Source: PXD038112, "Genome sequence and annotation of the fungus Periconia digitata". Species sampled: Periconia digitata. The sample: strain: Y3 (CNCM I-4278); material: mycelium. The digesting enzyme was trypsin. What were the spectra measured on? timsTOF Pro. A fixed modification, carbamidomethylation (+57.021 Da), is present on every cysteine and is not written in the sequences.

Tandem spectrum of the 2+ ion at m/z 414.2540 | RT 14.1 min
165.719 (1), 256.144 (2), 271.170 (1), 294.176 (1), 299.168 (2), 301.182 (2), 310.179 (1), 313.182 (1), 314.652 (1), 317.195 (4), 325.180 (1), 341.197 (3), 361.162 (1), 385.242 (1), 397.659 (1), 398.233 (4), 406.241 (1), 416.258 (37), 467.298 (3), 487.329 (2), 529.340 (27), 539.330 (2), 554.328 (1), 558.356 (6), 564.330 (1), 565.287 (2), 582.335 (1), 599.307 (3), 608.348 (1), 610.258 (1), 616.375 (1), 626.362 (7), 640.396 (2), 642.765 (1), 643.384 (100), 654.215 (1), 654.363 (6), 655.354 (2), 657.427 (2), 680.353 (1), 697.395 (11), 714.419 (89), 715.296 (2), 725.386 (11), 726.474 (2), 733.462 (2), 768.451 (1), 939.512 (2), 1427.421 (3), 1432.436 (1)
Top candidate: IANIVAAR
Confidence in the match: 99%
Close rivals: none
Molecular formula: C36H66N12O10
Calculated monoisotopic mass: 826.5025 Da
Precursor error: -10.9 ppm
Intensity explained: 77%
Backbone bonds with an ion: 5 of 7
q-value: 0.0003
Protein's organism: Periconia digitata
Order not shown by the fragments: A6-R8
What each peak is: {"271.170": "a3", "299.168": "b3", "317.195": "y3", "398.233": "internal ANIV", "416.258": "y4", "529.340": "y5", "626.362": "y6-NH3", "643.384": "y6", "697.395": "y7-NH3", "714.419": "y7"}